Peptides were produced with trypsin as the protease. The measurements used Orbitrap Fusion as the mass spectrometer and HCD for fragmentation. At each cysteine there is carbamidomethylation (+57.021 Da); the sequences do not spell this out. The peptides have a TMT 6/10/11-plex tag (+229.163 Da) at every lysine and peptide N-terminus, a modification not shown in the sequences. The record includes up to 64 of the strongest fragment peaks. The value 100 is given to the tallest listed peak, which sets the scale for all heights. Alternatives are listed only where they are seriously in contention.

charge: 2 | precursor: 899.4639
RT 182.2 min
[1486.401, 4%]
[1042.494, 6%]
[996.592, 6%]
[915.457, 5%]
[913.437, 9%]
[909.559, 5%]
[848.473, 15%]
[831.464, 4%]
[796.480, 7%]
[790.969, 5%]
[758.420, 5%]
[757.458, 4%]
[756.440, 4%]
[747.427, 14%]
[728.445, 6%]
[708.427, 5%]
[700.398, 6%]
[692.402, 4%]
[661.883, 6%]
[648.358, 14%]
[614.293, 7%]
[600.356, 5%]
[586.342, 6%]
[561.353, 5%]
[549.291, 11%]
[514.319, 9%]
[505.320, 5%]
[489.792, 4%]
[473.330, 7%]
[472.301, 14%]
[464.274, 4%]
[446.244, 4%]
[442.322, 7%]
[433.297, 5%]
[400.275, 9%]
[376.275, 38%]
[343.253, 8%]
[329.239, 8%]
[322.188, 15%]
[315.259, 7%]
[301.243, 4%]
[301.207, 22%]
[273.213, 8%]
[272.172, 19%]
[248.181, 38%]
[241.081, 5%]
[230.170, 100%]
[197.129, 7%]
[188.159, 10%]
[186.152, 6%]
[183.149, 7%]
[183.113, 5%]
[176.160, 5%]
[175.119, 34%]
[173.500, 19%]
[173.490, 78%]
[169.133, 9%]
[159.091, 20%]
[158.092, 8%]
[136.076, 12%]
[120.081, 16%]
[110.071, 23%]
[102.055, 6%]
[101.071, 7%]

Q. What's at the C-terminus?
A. R (arginine).

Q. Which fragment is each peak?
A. 175.119 (y1) | 322.188 (y2) | 614.293 (y4) | 913.437 (y7) | 301.207 (b1) | 400.275 (b2) | 514.319 (b3) | 756.440 (b5) | 158.092 (y1-NH3) | 273.213 (a1) | 728.445 (a5) | 102.055 (Imm-E) | 120.081 (Imm-F) | 136.076 (Imm-Y) | 230.170 (whole tag)

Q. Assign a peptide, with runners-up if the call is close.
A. AVNLEEGIEYEFR
How sure: 0.99

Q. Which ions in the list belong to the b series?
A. b1, b2, b3 and b5.

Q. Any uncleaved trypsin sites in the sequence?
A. Zero.

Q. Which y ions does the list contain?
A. y1, y2, y4 and y7.